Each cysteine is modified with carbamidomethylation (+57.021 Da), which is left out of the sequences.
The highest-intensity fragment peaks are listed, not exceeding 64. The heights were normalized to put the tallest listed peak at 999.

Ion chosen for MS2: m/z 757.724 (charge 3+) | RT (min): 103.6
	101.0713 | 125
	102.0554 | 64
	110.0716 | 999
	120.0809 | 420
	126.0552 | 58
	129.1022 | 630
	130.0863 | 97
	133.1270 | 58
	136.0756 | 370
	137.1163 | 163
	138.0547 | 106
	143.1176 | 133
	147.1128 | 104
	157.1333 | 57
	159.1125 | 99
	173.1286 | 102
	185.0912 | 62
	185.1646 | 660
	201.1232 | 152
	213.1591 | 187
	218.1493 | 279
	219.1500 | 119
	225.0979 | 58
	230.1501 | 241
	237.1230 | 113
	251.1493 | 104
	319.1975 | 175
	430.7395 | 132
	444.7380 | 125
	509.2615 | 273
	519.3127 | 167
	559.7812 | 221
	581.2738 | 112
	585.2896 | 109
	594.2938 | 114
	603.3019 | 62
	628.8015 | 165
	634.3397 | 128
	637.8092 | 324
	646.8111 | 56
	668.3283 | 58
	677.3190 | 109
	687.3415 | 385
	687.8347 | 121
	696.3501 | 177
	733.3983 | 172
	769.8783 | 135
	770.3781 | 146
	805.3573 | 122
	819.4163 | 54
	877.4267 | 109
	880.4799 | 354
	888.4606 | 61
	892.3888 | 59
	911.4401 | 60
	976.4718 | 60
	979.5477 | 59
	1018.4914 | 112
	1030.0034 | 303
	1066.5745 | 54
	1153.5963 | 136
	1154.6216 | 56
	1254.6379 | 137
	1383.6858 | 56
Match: LVSNHSLHETSSVFVDSLTKA
Estimated confidence: confident
Mods: none
Elemental formula: C99H159N27O34
Calculated mass: 2270.1543 Da
Explained intensity: 68%
Source protein: Filamin-A (FLNA, P21333)
Organism: Homo sapiens
Measured neutral mass: 2270.150 Da
Residues whose order the peaks leave open: L1-V2, S3-H8, S17-L18, K20-A21
Fragment ions: 102.0554 [imm E], 110.0716 [imm H], 120.0809 [imm F], 185.1646 [a_2], 201.1232 [y_2-NH3], 213.1591 [b_2], 218.1493 [y_2], 225.0979 [internal HS], 230.1501 [internal TK], 251.1493 [internal LH], 319.1975 [y_3], 444.7380 [b_8++], 509.2615 [b_9++], 519.3127 [y_5], 559.7812 [b_10++], 594.2938 [b_11-H2O++], 603.3019 [b_11++], 634.3397 [y_6], 637.8092 [b_12-H2O++], 646.8111 [b_12++], 687.3415 [b_13-H2O++], 687.8347 [b_13-NH3++], 696.3501 [b_13++], 733.3983 [y_7], 769.8783 [b_14++], 770.3781 [b_14++ 13C], 819.4163 [b_15++], 880.4799 [y_8], 888.4606 [b_8], 911.4401 [b_17-H2O++], 979.5477 [y_9], 1018.4914 [b_19-H2O++], 1030.0034 [y_19++], 1066.5745 [y_10], 1153.5963 [y_11], 1254.6379 [y_12], 1383.6858 [y_13]

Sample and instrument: Source organism: Homo sapiens. Conditions of this sample: material: cultured cells; method: SILAC triplex (light, medium, heavy), Q Exactive HCD DDA; mixed cell types: embryonic stem cells, embryonic stem cell-derived MSC, bone marrow-derived MSC; extract: cytosolic protein fraction; fraction: 7. How were the ions fragmented? By HCD.